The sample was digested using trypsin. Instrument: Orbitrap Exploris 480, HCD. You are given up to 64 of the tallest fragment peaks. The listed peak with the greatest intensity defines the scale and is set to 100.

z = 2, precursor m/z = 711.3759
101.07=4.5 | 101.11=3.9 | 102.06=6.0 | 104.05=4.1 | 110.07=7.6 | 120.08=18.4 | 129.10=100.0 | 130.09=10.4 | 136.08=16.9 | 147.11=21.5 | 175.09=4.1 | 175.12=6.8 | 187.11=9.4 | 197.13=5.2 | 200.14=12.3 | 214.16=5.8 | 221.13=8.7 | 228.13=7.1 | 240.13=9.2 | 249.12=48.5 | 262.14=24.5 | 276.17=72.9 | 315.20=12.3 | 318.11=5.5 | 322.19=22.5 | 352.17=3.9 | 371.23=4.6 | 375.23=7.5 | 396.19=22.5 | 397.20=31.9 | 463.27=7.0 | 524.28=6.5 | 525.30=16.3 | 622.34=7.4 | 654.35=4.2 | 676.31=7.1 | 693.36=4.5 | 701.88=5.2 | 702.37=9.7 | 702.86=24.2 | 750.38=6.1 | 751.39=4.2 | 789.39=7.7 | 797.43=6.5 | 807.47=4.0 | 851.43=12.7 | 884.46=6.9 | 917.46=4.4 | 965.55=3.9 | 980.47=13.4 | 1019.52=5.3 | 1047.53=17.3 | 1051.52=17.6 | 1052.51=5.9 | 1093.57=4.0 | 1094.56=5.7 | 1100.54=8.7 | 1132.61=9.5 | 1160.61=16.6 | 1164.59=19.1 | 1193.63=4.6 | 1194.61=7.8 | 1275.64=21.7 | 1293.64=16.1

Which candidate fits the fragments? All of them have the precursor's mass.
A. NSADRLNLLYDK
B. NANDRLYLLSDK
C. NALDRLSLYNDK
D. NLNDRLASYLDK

Answer: D
The number of matched b and y ions is 6 for A, 5 for B, 5 for C and 12 for D.

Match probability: 99%
Assigned peaks: {"y1-H2O": 129.10, "y2": 262.14, "parent-NH3²⁺": 702.86, "b11": 1275.64, "y1": 147.11, "b9": 1047.53, "Y immonium": 136.08, "b10": 1160.61, "a2": 200.14, "y1-NH3": 130.09, "parent-H2O²⁺": 702.37, "a10": 1132.61, "y10": 1194.61, "y3": 375.23, "b2": 228.13, "b8": 884.46, "b7": 797.43, "y11²⁺": 654.35, "y8": 965.55, "K immonium": 101.11}